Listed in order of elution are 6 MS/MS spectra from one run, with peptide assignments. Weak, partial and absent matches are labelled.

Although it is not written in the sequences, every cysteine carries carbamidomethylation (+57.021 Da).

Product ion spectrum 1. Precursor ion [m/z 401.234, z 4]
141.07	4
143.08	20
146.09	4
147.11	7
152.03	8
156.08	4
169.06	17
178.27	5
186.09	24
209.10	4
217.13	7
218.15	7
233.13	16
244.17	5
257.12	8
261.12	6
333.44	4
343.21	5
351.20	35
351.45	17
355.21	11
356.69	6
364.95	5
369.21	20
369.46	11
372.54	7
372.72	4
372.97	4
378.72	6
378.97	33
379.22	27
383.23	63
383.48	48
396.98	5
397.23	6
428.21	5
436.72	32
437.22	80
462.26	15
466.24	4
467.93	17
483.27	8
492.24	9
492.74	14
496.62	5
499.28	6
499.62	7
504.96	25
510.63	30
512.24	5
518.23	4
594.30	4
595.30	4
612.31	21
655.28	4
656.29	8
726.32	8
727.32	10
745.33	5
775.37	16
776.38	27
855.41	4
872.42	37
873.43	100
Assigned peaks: -
Interpretation: not identified
Some peaks fit a peptide that may have been co-isolated: AAGQPYEQHAK (3+), giving 143.08 (b2); 147.11 (y1); 218.15 (y2); 355.21 (y3); 483.27 (y4); 612.31 (y5); 775.37 (y6); 872.42 (y7)

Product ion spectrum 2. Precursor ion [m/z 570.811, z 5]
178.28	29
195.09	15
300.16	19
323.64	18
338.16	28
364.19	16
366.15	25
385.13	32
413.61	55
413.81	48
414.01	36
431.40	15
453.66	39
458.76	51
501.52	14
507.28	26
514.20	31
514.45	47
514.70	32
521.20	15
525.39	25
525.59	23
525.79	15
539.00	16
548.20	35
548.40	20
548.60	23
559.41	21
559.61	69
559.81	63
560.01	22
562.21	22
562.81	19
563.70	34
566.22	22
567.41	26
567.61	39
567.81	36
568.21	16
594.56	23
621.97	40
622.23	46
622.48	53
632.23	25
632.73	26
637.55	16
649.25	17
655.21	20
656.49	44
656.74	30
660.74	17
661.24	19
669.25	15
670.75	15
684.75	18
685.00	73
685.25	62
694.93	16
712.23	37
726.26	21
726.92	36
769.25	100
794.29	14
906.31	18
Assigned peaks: -
Interpretation: none found

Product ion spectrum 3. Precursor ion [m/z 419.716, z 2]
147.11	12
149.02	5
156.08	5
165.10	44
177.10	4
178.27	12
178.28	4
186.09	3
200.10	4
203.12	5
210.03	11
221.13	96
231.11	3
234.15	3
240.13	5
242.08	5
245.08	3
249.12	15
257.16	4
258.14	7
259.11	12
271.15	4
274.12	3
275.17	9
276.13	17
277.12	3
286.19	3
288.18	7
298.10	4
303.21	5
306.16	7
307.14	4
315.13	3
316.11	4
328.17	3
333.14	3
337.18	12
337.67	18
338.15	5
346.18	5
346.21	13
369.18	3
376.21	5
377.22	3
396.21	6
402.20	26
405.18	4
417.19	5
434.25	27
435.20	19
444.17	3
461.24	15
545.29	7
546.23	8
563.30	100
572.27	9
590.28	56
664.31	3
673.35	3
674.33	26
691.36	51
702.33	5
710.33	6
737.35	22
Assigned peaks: -
Interpretation: no peptide assigned

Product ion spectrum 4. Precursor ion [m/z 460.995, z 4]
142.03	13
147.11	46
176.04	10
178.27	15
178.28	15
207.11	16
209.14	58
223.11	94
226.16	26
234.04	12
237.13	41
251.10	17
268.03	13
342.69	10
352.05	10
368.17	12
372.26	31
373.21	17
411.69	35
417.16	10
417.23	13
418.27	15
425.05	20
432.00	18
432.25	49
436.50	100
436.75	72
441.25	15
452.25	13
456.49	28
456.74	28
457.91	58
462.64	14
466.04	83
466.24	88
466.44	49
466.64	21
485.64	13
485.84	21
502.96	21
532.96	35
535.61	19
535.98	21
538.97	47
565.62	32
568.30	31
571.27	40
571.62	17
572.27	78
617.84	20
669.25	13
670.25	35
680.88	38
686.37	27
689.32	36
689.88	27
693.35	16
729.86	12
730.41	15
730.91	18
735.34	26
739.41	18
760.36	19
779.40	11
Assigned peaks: -
Interpretation: no confident match

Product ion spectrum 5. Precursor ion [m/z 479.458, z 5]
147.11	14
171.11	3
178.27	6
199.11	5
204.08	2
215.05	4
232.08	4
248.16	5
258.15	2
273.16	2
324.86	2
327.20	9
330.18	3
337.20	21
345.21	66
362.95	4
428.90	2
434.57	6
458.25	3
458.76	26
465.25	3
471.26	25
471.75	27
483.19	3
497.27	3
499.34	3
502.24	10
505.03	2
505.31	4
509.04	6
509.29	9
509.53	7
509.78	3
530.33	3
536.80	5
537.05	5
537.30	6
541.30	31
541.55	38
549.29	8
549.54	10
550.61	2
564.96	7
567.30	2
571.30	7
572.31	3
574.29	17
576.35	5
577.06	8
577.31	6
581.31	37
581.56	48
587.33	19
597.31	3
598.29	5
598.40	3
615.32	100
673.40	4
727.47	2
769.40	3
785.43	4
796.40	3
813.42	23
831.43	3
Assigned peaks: -
Interpretation: unassigned

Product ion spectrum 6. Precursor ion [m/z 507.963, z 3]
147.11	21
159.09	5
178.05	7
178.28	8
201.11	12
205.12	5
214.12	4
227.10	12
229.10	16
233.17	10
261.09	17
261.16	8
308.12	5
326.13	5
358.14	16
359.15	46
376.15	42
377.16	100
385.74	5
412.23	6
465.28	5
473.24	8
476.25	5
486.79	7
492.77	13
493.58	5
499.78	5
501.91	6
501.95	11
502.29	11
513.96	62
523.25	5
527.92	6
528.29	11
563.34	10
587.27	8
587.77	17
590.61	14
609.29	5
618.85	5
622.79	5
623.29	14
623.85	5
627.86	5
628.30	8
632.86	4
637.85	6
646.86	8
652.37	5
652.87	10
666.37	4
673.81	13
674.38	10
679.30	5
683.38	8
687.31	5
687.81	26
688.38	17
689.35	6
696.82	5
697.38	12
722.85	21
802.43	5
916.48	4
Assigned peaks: -
Interpretation: unidentified

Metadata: The study's record names Homo sapiens and Mus musculus. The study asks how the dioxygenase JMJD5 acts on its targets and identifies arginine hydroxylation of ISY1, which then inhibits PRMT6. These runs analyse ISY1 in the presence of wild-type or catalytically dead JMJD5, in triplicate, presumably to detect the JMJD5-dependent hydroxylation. The sample: genotype: JMJD5 catalytically dead mutant. enzyme=trypsin. Mass spectrometer: Orbitrap Fusion Lumos. Fragmentation method: HCD.